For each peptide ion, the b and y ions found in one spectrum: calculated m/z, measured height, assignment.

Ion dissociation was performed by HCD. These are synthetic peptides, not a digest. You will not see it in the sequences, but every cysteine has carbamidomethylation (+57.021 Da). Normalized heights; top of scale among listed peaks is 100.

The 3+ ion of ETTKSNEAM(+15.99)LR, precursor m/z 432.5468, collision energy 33
175.1190: 49 "y1"; 218.1228: 4 "y3 2+"; 253.6414: 7 "y4 2+";
288.2030: 75 "y2"; 435.2384: 100 "y3"; 482.7477: 13 "y8 2+";
506.2755: 69 "y4"; 533.2715: 10 "y9 2+"; 583.7953: 4 "y10 2+";
635.3181: 16 "y5"; 749.3610: 8 "y6"; 836.3931: 28 "y7"

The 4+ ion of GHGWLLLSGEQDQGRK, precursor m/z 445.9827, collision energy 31
147.1128: 13 "y1"; 195.0876: 16 "b2"; 252.1091: 11 "b3";
303.2139: 2 "y2"; 360.2354: 10 "y3"; 366.1934: 8 "y6 2+";
430.7147: 7 "y7 2+"; 438.1884: 18 "b4"; 459.2254: 34 "y8 2+";
488.2939: 30 "y4"; 502.7414: 100 "y9 2+"; 551.2725: 69 "b5";
559.2834: 43 "y10 2+"; 603.3209: 27 "y5"; 615.8255: 3 "y11 2+";
664.3566: 40 "b6"; 731.3795: 24 "y6"; 777.4406: 3 "b7";
860.4221: 3 "y7"; 917.4435: 13 "y8"; 1004.4756: 10 "y9"

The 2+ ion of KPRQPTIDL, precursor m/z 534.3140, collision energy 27
132.1019: 6 "y1"; 226.1550: 2 "b2"; 247.1288: 21 "y2";
304.1874: 1 "b5 2+"; 354.7112: 11 "b6 2+"; 360.2129: 4 "y3";
382.2561: 1 "b3"; 411.2532: 52 "b7 2+"; 468.7667: 100 "b8 2+";
470.2665: 5 "y8 2+"; 510.3147: 6 "b4"; 558.3134: 6 "y5";
607.3674: 1 "b5"; 686.3719: 1 "y6"; 708.4152: 6 "b6";
821.4992: 20 "b7"; 842.4730: 6 "y7"; 936.5261: 9 "b8";
939.5258: 33 "y8"

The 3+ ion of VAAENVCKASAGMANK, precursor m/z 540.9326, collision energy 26
147.1128: 1 "y1"; 171.1128: 21 "b2"; 242.1499: 3 "b3";
261.1557: 2 "y2"; 332.1928: 2 "y3"; 439.2317: 1 "y9 2+";
463.2333: 1 "y4"; 485.2354: 1 "b5"; 519.2469: 5 "y10 2+";
520.2548: 7 "y5"; 568.7812: 3 "y11 2+"; 584.3038: 1 "b6";
591.2919: 4 "y6"; 625.8026: 15 "y12 2+"; 678.3239: 7 "y7";
690.3239: 14 "y13 2+"; 725.8425: 100 "y14 2+"; 749.3610: 5 "y8";
761.3610: 64 "y15 2+"; 877.4560: 2 "y9"; 1037.4867: 4 "y10"

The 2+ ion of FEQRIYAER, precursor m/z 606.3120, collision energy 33
175.1190: 50 "y1"; 277.1183: 5 "b2"; 375.1987: 6 "y3";
468.2565: 100 "y7 2+"; 538.2620: 18 "y4"; 561.2780: 11 "b4";
651.3461: 16 "y5"; 837.4254: 8 "b6"; 908.4625: 7 "b7";
1037.5051: 33 "b8"

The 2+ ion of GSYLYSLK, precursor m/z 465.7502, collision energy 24
145.0608: 35 "b2"; 147.1128: 26 "y1"; 260.1969: 8 "y2";
308.1241: 21 "b3"; 312.1918: 1 "y5 2+"; 347.2289: 25 "y3";
393.7234: 52 "y6 2+"; 421.2082: 6 "b4"; 437.2395: 8 "y7 2+";
510.2922: 95 "y4"; 584.2715: 1 "b5"; 623.3763: 100 "y5";
786.4396: 93 "y6"

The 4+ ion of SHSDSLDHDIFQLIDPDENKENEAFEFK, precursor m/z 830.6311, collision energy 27
147.1128: 4 "y1"; 225.0982: 35 "b2"; 294.1812: 14 "y2";
312.1302: 4 "b3"; 423.2238: 4 "y3"; 427.1572: 2 "b4";
440.1832: 5 "b8 2+"; 497.6967: 44 "b9 2+"; 554.2387: 26 "b10 2+";
570.2922: 4 "y4"; 627.7729: 16 "b11 2+"; 641.3293: 4 "y5";
691.8022: 54 "b12 2+"; 692.8226: 18 "y11 2+"; 742.3002: 5 "b7";
748.3442: 35 "b13 2+"; 750.3361: 2 "y12 2+"; 798.8625: 100 "y13 2+";
804.8863: 11 "b14 2+"; 856.3759: 21 "y14 2+"; 860.0747: 4 "y21 3+";
862.3997: 25 "b15 2+"; 884.4149: 5 "y7"; 912.9180: 25 "y15 2+";
965.1224: 2 "y24 3+"; 969.4600: 23 "y16 2+"; 994.3861: 4 "b9";
1003.4647: 4 "y25 3+"; 1013.4575: 9 "y8"; 1032.4753: 23 "y26 3+";
1033.4893: 30 "y17 2+"; 1107.0234: 18 "y18 2+"; 1163.5656: 5 "y19 2+";
1221.0790: 4 "y20 2+"; 1254.5386: 5 "b11"; 1499.6649: 2 "y12";
1596.7177: 4 "y13"; 1711.7446: 2 "y14"

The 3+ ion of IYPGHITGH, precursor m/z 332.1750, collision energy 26
156.0768: 37 "y1"; 213.0982: 10 "y2"; 277.1547: 4 "b2";
282.6481: 37 "y5 2+"; 311.1588: 23 "y6 2+"; 314.1459: 18 "y3";
359.6852: 100 "y7 2+"; 427.2299: 18 "y4"; 441.2169: 15 "y8 2+";
564.2889: 10 "y5"; 568.2878: 1 "b5"; 621.3104: 22 "y6";
718.3631: 4 "y7"

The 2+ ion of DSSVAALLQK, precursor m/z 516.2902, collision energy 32
147.1128: 7 "y1"; 203.0663: 17 "b2"; 275.1714: 17 "y2";
290.0983: 10 "b3"; 371.7447: 1 "y7 2+"; 388.2554: 19 "y3";
389.1667: 3 "b4"; 460.2038: 2 "b5"; 501.3395: 15 "y4";
531.2409: 2 "b6"; 572.3766: 34 "y5"; 643.4138: 100 "y6";
742.4822: 21 "y7"; 829.5142: 20 "y8"

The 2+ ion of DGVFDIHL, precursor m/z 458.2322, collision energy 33
132.1019: 3 "y1"; 173.0557: 20 "b2"; 269.1608: 100 "y2";
272.1241: 11 "b3"; 322.6738: 5 "y5 2+"; 372.2080: 1 "y6 2+";
382.2449: 38 "y3"; 419.1925: 1 "b4"; 497.2718: 29 "y4";
644.3402: 68 "y5"; 743.4086: 5 "y6"; 800.4301: 6 "y7"

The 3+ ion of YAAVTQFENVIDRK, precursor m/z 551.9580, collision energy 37
147.1128: 6 "y1"; 235.1077: 97 "b2"; 303.2139: 53 "y2";
306.1448: 38 "b3"; 405.2133: 3 "b4"; 418.2408: 29 "y3";
510.7773: 9 "y8 2+"; 531.3250: 62 "y4"; 574.8066: 9 "y9 2+";
625.3304: 35 "y10 2+"; 630.3933: 26 "y5"; 674.8646: 12 "y11 2+";
710.3832: 15 "y12 2+"; 744.4363: 62 "y6"; 745.9017: 6 "y13 2+";
873.4789: 62 "y7"; 1020.5472: 100 "y8"; 1148.6058: 18 "y9";
1249.6536: 29 "y10"

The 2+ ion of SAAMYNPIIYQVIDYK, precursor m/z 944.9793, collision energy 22
147.1128: 2 "y1"; 230.1135: 15 "b3"; 310.1761: 5 "y2";
361.1540: 15 "b4"; 425.2031: 11 "y3"; 524.2173: 16 "b5";
538.2871: 7 "y4"; 626.3528: 3 "y10 2+"; 637.3555: 5 "y5";
638.2603: 20 "b6"; 683.3743: 3 "y11 2+"; 764.9059: 7 "y12 2+";
765.4141: 7 "y6"; 830.4262: 7 "y13 2+"; 848.3971: 3 "b8";
865.9448: 7 "y14 2+"; 928.4775: 26 "y7"; 961.4811: 8 "b9";
1041.5615: 13 "y8"; 1154.6456: 3 "y9"; 1251.6984: 100 "y10";
1365.7413: 43 "y11"; 1464.7555: 3 "b13"; 1528.8046: 26 "y12";
1579.7825: 2 "b14"